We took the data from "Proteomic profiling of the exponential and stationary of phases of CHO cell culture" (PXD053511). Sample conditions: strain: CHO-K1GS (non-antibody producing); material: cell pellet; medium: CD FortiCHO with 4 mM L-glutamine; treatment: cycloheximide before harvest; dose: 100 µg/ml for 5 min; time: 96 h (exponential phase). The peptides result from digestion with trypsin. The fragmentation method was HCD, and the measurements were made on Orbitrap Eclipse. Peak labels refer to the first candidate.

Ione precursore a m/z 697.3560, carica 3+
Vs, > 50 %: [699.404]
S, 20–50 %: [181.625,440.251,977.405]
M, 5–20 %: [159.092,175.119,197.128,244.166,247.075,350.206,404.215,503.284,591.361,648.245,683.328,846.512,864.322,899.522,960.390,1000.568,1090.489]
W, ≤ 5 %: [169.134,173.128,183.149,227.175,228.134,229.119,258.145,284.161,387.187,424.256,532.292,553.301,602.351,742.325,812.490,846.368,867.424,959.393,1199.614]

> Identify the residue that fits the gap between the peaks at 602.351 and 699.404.
It works out to 97.053, which fits proline (P) (residue mass 97.053).

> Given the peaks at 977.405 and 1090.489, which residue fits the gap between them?
They sit 113.084 apart, and that matches leucine or isoleucine (L/I) (residue mass 113.084).

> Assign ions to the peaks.
404.215 = y3 +QEK; 503.284 = y4 +V; 602.351 = y5 +V; 699.404 = y6 +P; 350.206 = y6++; 812.490 = y7 +I; 899.522 = y8 +S; 1000.568 = y9 +T; 247.075 = b2 +MD; 648.245 = b5 +SQW; 864.322 = b7 +TD; 977.405 = b8 +L; 1090.489 = b9 +L; 258.145 = y2-H2O; 387.187 = y3-NH3; 959.393 = b8-H2O; 169.134 = internal-PV-CO; 197.128 = internal-PV; 227.175 = internal-LL; 228.134 = internal-VQ; 229.119 = internal-DL; 424.256 = internal-PVVQ; 553.301 = internal-PVVQE; 159.092 = imm W

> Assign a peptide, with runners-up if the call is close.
{"MDSQWTDLLTSIPVVQEK": "99%"}